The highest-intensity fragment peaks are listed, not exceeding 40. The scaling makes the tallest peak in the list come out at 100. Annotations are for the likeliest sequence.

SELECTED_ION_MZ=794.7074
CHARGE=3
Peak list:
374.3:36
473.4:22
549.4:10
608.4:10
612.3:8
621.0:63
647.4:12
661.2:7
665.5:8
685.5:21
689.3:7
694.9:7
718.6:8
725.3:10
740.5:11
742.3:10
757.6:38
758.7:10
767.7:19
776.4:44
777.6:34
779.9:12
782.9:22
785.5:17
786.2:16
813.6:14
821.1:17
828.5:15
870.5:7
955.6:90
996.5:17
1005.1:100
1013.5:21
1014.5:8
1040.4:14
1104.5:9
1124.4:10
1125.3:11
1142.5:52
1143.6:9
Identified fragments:
1005.1 b20^2
955.6 b19^2
621.0 y11^2
1142.5 b12
757.6 y7
374.3 y3
473.4 y4
685.5 y12^2
1013.5 b11
821.1 y15^2
828.5 y8
813.6 b16^2
740.5 y7-NH3
725.3 b8-NH3
758.7 y7 M+1
742.3 b8
1104.5 b22^2
1143.6 y10
870.5 y16^2
Match: AGNDNGNVGDVEPEWAGNLVAQR
Estimated confidence: 99%
Chemical formula: C99H152N32O37
Theoretical neutral mass: 2381.0996 Da
Backbone bonds with an ion: 10 of 22
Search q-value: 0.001
Observed mass: 2381.100 Da
Stretches of unproven order: A1-N7, G9-V11, E14-W15, G17-L19, A21-Q22

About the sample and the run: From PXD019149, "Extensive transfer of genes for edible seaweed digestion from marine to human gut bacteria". Sample from Bacteroides thetaiotaomicron. Bacteroides thetaiotaomicron strain 3731 was grown on seaweed-derived carrageenan or galactose as the sole carbon source, in triplicate. Soluble, secreted and membrane proteomes were enriched and analysed by LC-MS/MS to find proteins used in seaweed polysaccharide degradation. The proteins had been digested by trypsin. What were the spectra measured on? LTQ Orbitrap Classic. Fragments were measured at unit resolution, so match them within 0.5 m/z.